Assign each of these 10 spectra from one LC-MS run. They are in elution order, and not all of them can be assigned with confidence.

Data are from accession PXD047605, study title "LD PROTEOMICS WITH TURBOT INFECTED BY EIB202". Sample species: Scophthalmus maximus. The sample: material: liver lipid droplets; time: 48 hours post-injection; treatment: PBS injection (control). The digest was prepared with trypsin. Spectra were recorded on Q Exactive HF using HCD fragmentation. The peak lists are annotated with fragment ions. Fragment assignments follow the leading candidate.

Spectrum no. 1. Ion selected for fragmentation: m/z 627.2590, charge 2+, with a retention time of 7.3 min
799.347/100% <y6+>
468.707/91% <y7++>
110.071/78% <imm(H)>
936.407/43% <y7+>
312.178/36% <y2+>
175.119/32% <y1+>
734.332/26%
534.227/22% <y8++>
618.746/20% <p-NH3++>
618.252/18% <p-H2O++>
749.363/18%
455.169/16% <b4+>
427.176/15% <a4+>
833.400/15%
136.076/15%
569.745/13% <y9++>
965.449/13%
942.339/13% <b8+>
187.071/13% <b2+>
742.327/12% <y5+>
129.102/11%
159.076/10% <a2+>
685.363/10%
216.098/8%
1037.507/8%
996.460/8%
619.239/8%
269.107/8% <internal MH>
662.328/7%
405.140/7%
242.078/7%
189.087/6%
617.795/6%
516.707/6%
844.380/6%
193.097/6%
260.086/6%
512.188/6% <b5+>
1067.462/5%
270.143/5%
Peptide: DAMHGDWEHR
Confidence: 0.99
Error: -0.7 ppm
Precursor neutral mass: 1252.503 Da

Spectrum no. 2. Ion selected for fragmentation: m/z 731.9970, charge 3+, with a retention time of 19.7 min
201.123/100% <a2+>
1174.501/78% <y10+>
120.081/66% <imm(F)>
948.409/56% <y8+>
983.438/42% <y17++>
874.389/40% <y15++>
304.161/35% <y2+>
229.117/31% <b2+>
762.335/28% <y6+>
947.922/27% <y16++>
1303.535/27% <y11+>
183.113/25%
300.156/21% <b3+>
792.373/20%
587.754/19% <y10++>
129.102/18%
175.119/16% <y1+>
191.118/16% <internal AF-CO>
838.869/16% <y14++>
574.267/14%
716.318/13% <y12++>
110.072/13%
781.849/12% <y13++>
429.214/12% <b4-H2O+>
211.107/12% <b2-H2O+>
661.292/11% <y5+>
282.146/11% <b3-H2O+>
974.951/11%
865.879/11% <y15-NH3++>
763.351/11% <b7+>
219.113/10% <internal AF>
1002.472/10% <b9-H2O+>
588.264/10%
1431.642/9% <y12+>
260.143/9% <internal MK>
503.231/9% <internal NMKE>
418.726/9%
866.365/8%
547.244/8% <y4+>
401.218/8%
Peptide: EVAFANMKEPEGETNQDER
Confidence: 0.99
Error: +2.2 ppm
Precursor neutral mass: 2192.969 Da

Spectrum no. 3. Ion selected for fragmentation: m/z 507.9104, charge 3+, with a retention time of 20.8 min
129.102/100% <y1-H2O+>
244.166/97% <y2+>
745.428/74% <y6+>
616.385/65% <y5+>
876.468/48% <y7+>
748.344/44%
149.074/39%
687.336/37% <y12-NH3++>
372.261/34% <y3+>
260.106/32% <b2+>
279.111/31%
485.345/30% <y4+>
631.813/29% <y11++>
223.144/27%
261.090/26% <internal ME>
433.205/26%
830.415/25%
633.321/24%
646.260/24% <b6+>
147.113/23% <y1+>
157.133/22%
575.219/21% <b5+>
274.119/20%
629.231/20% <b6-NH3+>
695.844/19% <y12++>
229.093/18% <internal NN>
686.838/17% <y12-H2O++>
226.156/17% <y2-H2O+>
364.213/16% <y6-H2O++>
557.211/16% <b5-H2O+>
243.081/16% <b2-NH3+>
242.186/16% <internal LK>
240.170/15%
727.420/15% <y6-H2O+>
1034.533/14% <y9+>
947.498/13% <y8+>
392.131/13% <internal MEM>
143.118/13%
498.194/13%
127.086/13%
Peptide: MQNNSAMEMLKPK
Confidence: 0.99
Error: -3.7 ppm
Precursor neutral mass: 1520.709 Da

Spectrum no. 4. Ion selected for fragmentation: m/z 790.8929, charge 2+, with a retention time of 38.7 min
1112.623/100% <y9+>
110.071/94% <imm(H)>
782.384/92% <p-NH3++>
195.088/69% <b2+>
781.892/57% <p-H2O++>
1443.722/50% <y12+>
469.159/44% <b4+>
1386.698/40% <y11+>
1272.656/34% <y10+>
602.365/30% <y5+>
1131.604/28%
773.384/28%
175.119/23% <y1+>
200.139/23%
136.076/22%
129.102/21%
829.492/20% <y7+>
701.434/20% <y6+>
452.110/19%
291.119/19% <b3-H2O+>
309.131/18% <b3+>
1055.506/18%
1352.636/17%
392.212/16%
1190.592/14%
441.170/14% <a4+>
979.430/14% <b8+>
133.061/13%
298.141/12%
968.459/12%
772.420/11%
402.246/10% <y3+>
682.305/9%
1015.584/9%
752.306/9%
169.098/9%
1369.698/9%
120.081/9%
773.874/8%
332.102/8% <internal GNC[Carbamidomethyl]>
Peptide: HGNC[Carbamidomethyl]PWQVSLLNR
Confidence: 0.99
Error: +2.2 ppm
Precursor neutral mass: 1579.771 Da

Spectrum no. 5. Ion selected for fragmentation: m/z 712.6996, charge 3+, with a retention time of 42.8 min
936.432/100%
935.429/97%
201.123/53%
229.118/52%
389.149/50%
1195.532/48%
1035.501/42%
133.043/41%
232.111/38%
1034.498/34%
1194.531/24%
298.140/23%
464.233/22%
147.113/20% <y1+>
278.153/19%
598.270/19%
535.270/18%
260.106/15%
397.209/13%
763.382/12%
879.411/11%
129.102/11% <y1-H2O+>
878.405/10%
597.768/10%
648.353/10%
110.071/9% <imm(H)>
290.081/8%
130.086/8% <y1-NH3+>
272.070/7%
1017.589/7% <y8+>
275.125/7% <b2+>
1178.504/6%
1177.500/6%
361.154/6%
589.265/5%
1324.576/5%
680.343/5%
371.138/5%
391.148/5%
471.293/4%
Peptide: HHILNDM[Oxidation]NQFNLHLFVK
Confidence: 0.60
Precursor neutral mass: 2135.077 Da
Probable second peptide in the scan: VEC[Carbamidomethyl]VGDDIAWMK/2 at m/z 711.82, with b2+ 229.118, y2+ 278.153, b3+ 389.149, y3+ 464.233, y4+ 535.270, y5+ 648.353, y6+ 763.382, y7+ 878.405, y8+ 935.429, y9+ 1034.498, y10+ 1194.531

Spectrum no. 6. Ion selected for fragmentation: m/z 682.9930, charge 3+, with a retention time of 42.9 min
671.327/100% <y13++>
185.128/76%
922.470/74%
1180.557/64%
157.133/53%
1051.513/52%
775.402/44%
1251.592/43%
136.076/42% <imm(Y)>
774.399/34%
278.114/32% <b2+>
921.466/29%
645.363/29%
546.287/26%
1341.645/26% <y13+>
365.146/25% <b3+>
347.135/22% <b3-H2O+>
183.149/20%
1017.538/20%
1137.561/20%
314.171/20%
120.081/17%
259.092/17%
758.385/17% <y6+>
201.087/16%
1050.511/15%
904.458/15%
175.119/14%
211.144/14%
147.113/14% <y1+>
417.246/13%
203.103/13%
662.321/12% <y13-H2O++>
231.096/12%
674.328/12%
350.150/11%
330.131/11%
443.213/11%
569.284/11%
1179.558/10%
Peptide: YNSMPLPGGDGTVLMETHK
Confidence: 0.90
Error: +1.0 ppm
Precursor neutral mass: 2045.957 Da
Probable second peptide in the scan: IAEEFEVELER/2 at m/z 682.34, with y1+ 175.119, b2+ 185.128, b3+ 314.171, y3+ 417.246, b4+ 443.213, y4+ 546.287, y6+ 774.399, y7+ 921.466, y8+ 1050.511, y9+ 1179.558

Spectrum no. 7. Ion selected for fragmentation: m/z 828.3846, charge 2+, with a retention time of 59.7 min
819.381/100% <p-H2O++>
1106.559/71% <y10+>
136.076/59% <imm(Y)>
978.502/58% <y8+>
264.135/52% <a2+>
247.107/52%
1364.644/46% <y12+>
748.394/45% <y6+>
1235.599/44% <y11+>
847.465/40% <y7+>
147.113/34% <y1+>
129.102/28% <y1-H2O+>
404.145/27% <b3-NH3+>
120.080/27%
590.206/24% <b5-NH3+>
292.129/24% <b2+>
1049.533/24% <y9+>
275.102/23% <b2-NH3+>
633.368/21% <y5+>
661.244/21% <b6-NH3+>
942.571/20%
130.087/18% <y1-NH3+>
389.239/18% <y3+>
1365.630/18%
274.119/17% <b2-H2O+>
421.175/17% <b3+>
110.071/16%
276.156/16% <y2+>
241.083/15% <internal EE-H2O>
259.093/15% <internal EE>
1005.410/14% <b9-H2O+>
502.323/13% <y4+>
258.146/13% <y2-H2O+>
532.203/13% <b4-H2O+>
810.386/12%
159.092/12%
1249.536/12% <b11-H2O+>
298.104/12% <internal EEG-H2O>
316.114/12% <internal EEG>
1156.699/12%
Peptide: QYEEGAMVDMLLEK
Confidence: 0.99
Error: -2.2 ppm
Taxon: Scophthalmus maximus
Precursor neutral mass: 1654.755 Da

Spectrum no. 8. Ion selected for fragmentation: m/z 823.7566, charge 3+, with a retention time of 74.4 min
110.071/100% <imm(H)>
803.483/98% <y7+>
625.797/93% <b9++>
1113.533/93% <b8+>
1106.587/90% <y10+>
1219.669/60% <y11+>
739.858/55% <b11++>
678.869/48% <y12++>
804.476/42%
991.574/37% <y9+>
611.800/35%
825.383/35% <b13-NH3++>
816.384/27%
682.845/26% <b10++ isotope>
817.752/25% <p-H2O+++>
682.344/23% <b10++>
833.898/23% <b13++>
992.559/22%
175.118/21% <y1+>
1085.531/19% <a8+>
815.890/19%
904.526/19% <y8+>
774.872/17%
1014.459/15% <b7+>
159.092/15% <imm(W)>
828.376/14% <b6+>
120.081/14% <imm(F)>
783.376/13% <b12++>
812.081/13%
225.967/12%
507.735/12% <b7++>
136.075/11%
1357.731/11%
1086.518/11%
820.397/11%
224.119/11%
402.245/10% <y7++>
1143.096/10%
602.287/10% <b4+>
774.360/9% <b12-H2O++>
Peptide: WC[Carbamidomethyl]VRPEWVHLDSTPFASLLR
Confidence: 0.99
Error: +2.3 ppm
Precursor neutral mass: 2468.248 Da

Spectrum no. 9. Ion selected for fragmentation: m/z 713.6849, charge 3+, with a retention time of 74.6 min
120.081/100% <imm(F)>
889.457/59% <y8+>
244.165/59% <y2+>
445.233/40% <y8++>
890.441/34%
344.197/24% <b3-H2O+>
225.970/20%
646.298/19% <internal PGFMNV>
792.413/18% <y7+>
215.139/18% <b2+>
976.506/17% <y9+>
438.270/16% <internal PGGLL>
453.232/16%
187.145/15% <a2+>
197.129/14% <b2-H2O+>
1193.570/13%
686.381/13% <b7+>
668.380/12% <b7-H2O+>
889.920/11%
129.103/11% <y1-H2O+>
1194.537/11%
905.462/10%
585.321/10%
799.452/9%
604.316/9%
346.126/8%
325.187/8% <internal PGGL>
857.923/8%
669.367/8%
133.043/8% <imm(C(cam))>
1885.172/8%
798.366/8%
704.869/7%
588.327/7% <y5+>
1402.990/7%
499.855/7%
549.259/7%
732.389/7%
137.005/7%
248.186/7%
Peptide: LTFPGGLLM[Oxidation]GC[Carbamidomethyl]SPGFMNVPK
Confidence: 0.90
Error: -1.6 ppm
Precursor neutral mass: 2138.033 Da

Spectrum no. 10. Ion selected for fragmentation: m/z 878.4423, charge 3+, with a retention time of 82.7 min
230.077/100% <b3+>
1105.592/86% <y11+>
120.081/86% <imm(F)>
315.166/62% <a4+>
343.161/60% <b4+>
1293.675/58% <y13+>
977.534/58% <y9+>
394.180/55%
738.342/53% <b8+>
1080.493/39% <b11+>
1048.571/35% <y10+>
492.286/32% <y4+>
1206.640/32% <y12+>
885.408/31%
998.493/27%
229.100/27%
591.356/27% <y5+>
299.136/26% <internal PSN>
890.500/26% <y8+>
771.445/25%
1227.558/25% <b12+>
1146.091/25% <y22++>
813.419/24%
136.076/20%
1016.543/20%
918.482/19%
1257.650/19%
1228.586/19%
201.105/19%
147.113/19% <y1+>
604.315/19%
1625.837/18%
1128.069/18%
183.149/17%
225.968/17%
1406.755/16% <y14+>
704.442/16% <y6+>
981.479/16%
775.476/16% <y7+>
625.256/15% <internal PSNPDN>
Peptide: DGGIPSNPDNIFLSTGASDAIVTMLK
Confidence: 0.99
Error: -0.1 ppm
Precursor neutral mass: 2632.305 Da